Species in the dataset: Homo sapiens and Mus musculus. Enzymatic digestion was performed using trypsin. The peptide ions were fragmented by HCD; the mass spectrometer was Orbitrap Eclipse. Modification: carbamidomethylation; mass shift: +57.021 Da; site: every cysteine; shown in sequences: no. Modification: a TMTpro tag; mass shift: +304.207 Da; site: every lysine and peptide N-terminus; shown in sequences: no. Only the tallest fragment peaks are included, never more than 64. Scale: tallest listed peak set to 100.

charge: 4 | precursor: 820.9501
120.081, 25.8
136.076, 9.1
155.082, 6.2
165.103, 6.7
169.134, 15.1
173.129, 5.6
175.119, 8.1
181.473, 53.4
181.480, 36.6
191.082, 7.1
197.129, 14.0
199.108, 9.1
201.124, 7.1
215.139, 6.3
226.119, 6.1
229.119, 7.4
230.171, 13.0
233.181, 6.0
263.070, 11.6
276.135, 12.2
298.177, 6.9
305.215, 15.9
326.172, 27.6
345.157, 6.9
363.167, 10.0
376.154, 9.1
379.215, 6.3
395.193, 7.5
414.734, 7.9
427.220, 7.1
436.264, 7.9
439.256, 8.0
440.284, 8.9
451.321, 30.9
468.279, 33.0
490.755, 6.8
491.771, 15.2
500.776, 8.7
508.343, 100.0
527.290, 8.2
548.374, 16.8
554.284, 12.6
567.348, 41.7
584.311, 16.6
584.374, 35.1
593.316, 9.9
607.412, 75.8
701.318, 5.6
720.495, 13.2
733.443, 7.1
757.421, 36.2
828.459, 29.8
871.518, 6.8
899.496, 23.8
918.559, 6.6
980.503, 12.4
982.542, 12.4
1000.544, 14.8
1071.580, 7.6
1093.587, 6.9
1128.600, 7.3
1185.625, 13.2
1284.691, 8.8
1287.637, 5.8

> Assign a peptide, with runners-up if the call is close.
YVW(kyn)AATAGGVFQSITPVEIDM(ox)IVGK (strong)

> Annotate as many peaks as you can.
y1 = 451.321, y2 = 508.343, y3 = 607.412, y4 = 720.495, b1 = 468.279, b2 = 567.348, b3 = 757.421, b4 = 828.459, b5 = 899.496, b6 = 1000.544, b7 = 1071.580, b8 = 1128.600, b9 = 1185.625, b10 = 1284.691, y6-CH4SO = 918.559, a1 = 440.284, int(PV-CO) = 169.134, int(SI-CO) = 173.129, int(PV) = 197.129, int(TP) = 199.108, int(SI) = 201.124, int(IT) = 215.139, int(VE) = 229.119, int(DM(ox)) = 263.070, int(FQ) = 276.135, int(TPV) = 298.177, int(PVE) = 326.172, int(FQS-H2O) = 345.157, int(FQS) = 363.167, int(IDM(ox)) = 376.154, int(TPVE) = 427.220, int(PVEI) = 439.256, int(PVEID) = 554.284, int(PVEIDM(ox)) = 701.318, imm F = 120.081, imm Y = 136.076, cleaved tag = 305.215